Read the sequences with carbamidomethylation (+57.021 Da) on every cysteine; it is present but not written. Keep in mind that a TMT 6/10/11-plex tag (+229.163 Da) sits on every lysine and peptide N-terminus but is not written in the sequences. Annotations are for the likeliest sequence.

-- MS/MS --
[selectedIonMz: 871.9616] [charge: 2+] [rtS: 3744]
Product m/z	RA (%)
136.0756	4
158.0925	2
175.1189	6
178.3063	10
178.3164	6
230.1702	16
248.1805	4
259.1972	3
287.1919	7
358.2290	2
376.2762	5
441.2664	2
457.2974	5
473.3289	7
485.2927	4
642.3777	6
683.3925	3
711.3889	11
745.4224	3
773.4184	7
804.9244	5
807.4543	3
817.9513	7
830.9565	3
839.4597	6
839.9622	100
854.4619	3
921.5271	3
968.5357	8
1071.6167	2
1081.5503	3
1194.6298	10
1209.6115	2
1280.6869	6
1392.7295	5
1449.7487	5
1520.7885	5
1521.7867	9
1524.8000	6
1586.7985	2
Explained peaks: 175.1189: y1; 287.1919: b1; 485.2927: b3; 711.3889: b5; 921.5271: b7; 1081.5503: b8; 1209.6115: b9; 158.0925: y1-17; 968.5357: y8-64; 1194.6298: y10-64; 1392.7295: y12-64; 259.1972: a1; 457.2974: a3; 683.3925: a5; 839.9622: precursor-64^2; 230.1702: whole tag
Matches:
  GPTPEPLCQVM(ox)LR (99%)
Modifications: oxidation on M11
Molecular formula: C72[13C]4H128N19[15N]O22S2
Calculated mass: 1741.9058 Da
Mass error: +1.6 ppm
Cleavages seen: 7 of 12
Residues the ladder does not order: P2-T3, P4-E5, P6-L7, V10-L12

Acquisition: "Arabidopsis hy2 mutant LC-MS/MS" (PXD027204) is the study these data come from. The sample is from Arabidopsis thaliana. Seedlings lysed in urea/SDS buffer, FASP digestion, TMT6 labelling, offline pre-fractionation on Ultimate 3000, nano-LC-MS/MS on Orbitrap Fusion Lumos with EASY-nLC; Proteome Discoverer 2.1 and Scaffold Q+. Recorded for this sample: strain: Col-4; material: seedlings; genotype: wild type; medium: half-strength Murashige and Skoog, 1% sucrose, agar; fraction: 5. Enzyme: trypsin. Which instrument and fragmentation? Orbitrap Fusion Lumos and HCD.